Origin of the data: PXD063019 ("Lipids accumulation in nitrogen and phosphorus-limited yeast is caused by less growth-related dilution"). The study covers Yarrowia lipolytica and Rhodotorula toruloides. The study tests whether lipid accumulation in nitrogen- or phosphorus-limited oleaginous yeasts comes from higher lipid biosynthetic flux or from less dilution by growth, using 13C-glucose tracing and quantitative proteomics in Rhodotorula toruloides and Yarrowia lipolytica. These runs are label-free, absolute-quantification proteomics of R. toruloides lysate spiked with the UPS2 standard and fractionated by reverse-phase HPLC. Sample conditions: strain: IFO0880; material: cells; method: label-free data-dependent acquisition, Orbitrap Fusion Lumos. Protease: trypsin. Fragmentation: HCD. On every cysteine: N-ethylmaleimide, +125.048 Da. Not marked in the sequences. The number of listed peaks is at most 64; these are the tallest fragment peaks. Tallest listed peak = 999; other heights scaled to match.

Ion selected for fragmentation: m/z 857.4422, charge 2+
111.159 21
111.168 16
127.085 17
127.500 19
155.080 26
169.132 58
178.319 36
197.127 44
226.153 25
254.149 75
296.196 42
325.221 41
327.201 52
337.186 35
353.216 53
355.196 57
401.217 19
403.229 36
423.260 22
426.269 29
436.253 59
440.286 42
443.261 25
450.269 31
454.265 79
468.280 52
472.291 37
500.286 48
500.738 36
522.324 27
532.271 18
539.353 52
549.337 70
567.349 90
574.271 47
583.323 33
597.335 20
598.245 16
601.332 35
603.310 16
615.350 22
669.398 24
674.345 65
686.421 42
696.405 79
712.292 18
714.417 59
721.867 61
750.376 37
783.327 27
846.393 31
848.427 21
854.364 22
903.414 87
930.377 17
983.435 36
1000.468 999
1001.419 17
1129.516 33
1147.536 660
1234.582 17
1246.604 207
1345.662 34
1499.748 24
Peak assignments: [(403.23, "y4"), (532.27, "y5 +E"), (603.31, "y6 +A"), (674.35, "y7 +A"), (846.39, "y9 +GD"), (903.41, "y10 +G"), (1000.47, "y11 +P"), (500.74, "y11²⁺"), (1147.54, "y12 +F"), (574.27, "y12²⁺"), (1246.60, "y13 +V"), (1345.66, "y14 +V"), (721.87, "y15²⁺ +P"), (1499.75, "y16 +G"), (750.38, "y16²⁺"), (468.28, "b5"), (567.35, "b6 +V"), (714.42, "b7 +F"), (983.44, "y11-NH3"), (1129.52, "y12-H2O"), (197.13, "b2-H2O"), (254.15, "b3-H2O"), (450.27, "b5-H2O"), (549.34, "b6-H2O"), (696.41, "b7-H2O"), (440.29, "a5"), (539.35, "a6"), (686.42, "a7"), (127.09, "int(GP-CO)"), (155.08, "int(GP)"), (296.20, "int(PVV)"), (353.22, "int(GPVV)"), (355.20, "int(TGPV)"), (401.22, "int(VFPG)"), (443.26, "int(PVVF)"), (597.34, "int(PVVFPG)")]
Assignment: LTGPVVFPGGDAAENAAK
Probability correct: 0.99
Precursor error: -2.0 ppm
Share of listed intensity explained: 79%
Cleavages seen: 12 of 17
Neutral mass: 1712.870 Da
Order not shown by the fragments: L1-T2, G10-D11, N15-K18